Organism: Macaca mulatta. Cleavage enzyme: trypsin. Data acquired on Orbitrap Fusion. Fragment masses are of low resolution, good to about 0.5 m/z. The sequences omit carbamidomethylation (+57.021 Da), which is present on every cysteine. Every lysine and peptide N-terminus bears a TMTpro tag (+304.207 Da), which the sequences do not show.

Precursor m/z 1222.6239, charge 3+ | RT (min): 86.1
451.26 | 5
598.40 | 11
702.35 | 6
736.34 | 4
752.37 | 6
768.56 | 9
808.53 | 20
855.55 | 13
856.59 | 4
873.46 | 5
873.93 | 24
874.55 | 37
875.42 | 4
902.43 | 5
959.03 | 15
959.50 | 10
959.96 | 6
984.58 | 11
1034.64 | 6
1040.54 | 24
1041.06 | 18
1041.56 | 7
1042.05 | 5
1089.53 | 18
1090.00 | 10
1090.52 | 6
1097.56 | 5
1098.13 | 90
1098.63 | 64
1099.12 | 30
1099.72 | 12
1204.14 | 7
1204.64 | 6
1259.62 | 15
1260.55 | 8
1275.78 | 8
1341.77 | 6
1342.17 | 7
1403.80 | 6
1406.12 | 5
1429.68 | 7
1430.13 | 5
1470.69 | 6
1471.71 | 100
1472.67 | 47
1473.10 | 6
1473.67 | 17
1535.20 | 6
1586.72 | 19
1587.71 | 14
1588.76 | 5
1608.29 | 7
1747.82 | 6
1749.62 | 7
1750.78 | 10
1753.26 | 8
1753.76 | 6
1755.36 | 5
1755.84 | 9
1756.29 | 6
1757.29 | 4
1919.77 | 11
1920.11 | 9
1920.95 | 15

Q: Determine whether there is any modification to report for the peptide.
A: No modifications to list.

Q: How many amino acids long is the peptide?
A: 25 amino acid residues.

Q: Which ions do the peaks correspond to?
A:
mz,ion
451.26,y1
598.40,y2
702.35,b8^2+
736.34,y10^2+
768.56,y4
808.53,b2
855.55,y5
856.59,y5 13C
873.93,b11^2+
902.43,b12^2+
959.03,b13^2+
984.58,y6
1034.64,b4
1040.54,b14^2+
1089.53,b15-NH3^2+ or b15-H2O^2+
1098.13,b15^2+
1204.14,b17^2+
1259.62,y8
1260.55,y8 13C
1275.78,b7
1341.77,b19^2+
1403.80,b8
1406.12,b20^2+
1429.68,y23^2+
1471.71,y10
1472.67,y10 13C
1535.20,b23^2+
1586.72,y11
1587.71,y11 13C
1608.29,b24^2+
1919.77,y14

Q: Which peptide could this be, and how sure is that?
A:
  AKPEGALQNNDGLYDPDCDESGLFK (firm)

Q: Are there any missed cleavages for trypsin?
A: Count: 0.

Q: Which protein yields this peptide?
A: Epithelial cell adhesion molecule (TACSTD1, Q1WER1), residues 82 to 106; it is shared, with other genes numbering 2.

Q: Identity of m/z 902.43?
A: That's b12^2+ at m/z 902.43, in other words the first 12 residues (AKPEGALQNNDG), charge 2+.

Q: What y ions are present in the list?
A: y1, y2, y4, y5, y6, y8, y10, y11, y14 and y23.